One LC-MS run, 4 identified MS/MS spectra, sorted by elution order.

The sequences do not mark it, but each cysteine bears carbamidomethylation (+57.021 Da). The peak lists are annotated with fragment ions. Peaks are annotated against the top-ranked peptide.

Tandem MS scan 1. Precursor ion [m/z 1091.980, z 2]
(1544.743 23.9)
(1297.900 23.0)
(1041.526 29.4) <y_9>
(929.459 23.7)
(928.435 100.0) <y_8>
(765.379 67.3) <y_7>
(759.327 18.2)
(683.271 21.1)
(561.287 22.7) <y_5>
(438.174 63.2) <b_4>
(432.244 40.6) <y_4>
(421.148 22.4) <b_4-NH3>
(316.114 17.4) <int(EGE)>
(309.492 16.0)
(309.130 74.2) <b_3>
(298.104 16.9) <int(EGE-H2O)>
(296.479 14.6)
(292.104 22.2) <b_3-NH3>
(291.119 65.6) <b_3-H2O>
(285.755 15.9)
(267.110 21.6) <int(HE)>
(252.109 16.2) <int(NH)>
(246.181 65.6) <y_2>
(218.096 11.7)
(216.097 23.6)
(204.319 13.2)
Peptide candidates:
1. GNHETDNMNQIYGFEGEVK with an M+1 precursor (fairly high)
Formula: C92H136N26O34S
Protein's organism: Homo sapiens
Observed mass: 2181.945 Da (M+1 peak)
Stretches of unproven order: G1-H3, T5-Q10, G13-F14, G16-E17, V18-K19

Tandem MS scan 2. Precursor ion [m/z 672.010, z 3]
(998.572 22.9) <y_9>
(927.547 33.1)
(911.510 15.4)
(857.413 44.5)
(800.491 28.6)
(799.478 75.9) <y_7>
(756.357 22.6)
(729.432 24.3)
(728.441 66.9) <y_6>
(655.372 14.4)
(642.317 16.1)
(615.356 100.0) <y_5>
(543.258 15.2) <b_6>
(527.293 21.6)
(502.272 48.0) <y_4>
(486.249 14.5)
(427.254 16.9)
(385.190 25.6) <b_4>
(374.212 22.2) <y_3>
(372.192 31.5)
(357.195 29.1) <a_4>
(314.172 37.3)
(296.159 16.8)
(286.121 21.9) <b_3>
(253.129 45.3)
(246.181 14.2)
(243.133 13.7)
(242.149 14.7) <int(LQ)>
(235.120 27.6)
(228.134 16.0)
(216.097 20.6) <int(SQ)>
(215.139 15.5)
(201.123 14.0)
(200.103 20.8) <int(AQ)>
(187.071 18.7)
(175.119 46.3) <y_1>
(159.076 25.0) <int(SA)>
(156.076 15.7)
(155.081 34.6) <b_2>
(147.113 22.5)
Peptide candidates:
1. GPMVSAQESQAQAILQQAR with an M+1 precursor (fairly high)
Formula: C83H141N27O29S
Protein's organism: Homo sapiens
Observed mass: 2013.008 Da (M+1 peak)
Stretches of unproven order: G1-P2, S5-A6, Q7-Q10, A11-Q12, Q17-A18

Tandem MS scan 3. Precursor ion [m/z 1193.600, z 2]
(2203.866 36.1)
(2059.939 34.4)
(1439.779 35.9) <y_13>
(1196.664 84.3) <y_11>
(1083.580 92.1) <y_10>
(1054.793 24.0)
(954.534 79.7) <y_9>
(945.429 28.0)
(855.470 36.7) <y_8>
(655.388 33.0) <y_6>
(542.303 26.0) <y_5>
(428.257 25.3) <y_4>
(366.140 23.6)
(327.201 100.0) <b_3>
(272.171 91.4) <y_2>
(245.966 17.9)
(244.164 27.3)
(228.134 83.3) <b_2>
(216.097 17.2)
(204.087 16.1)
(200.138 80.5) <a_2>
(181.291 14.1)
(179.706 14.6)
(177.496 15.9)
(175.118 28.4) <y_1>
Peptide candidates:
1. NLVFEDNDN(deam)KLEVAELNGVPR (fairly high)
Formula: C103H164N28O37
Protein's organism: Homo sapiens
Observed mass: 2385.185 Da
Stretches of unproven order: N1-L2, F4-D8, N9-K10, A14-E15, G18-V19

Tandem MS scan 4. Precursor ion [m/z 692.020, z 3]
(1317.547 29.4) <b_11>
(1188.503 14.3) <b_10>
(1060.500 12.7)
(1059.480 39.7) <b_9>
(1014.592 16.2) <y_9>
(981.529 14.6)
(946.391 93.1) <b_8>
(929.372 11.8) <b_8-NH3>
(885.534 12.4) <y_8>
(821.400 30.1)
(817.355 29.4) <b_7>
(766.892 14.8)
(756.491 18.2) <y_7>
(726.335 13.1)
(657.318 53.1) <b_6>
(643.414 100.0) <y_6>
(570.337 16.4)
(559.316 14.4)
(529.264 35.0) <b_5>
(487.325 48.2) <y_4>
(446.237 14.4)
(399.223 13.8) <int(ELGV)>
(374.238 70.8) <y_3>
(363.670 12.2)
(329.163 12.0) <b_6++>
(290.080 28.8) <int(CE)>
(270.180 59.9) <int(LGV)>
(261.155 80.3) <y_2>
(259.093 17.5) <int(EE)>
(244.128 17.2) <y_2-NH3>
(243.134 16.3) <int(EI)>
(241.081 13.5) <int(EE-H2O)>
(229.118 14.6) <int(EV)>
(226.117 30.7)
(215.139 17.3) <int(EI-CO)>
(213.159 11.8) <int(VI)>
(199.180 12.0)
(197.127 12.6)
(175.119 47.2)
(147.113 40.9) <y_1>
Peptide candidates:
1. KGDEVQCEIEELGVIINK with an M+1 precursor (fairly high)
Formula: C88H149N23O32S
Observed mass: 2073.038 Da (M+1 peak)
Stretches of unproven order: K1-V5, G13-V14

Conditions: Biological source: Homo sapiens. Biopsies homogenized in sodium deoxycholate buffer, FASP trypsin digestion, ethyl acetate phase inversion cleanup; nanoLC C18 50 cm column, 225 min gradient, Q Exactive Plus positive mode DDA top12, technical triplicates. Conditions of this sample: material: colon mucosa biopsy (sigmoid); clinical group: healthy control; method: nanoLC C18, Q Exactive Plus, positive DDA, label-free. Digestion: trypsin. The experiment used HCD for fragmentation.